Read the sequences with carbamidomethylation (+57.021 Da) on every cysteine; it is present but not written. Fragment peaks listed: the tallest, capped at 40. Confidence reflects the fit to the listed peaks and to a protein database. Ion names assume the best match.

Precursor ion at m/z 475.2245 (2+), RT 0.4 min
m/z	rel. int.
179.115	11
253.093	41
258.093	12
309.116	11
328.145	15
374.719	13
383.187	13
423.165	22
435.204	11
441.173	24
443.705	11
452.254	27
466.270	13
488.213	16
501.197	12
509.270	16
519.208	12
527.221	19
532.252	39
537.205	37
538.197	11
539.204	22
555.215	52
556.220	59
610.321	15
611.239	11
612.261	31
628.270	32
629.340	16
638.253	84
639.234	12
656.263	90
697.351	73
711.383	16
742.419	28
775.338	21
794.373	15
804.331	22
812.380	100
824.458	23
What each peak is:
y4	509.270
y5	610.321
y6	697.351
y7	812.380
b2	253.093
b4	441.173
b5	555.215
b6	656.263
y7-H2O	794.373
b4-H2O	423.165
b5-H2O	537.205
b6-H2O	638.253
b6-NH3	639.234
a5	527.221
a6	628.270
Leading candidate: HDSTNTFK
Est. probability: 99%
Modified residues: none
Intensity explained: 57%
Cleavages seen: 6 of 7
Residues whose order the peaks leave open: F7-K8

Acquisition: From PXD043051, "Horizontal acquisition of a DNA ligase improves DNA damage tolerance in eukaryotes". Biological source: Adineta vaga. Recorded for this sample: material: whole animal soluble protein extract. Cleaved with trypsin. Instrument = timsTOF Pro.